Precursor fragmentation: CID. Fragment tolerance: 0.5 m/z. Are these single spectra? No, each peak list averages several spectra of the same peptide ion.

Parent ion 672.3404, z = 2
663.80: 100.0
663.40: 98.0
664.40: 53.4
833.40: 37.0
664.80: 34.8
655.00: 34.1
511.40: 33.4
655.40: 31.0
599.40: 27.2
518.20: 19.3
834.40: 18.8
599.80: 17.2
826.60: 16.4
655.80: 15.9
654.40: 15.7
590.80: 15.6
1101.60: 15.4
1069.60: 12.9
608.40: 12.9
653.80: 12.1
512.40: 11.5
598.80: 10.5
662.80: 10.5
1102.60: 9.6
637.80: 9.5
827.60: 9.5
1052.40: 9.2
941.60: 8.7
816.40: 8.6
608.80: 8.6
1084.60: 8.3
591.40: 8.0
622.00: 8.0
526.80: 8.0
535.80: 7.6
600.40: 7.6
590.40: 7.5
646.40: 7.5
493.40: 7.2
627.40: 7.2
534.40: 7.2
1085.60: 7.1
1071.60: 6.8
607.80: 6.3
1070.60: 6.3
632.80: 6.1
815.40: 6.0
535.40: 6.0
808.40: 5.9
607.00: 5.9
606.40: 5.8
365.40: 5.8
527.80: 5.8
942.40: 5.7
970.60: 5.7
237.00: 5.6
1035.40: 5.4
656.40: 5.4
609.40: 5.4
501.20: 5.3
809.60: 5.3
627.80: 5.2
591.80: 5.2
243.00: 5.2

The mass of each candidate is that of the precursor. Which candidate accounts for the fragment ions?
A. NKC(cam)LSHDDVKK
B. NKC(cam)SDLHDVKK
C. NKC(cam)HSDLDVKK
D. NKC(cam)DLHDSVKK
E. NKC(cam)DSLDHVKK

E; NKC(cam)DSLDHVKK.

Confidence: 0.99
Assigned peaks: 493.40 = y4-H2O, 501.20 = b4-NH3, 511.40 = y4, 512.40 = y4 isotope, 518.20 = b4, 599.40 = b10++, 608.40 = y5-H2O, 663.80 = precursor-H2O++, 815.40 = b7-H2O, 816.40 = b7-NH3, 826.60 = y7, 827.60 = y7 isotope, 833.40 = b7, 834.40 = b7 isotope, 941.60 = y8, 942.40 = y8 isotope, 970.60 = b8, 1069.60 = b9, 1070.60 = b9 isotope, 1084.60 = y9-NH3, 1085.60 = y9-NH3 isotope, 1101.60 = y9, 1102.60 = y9 isotope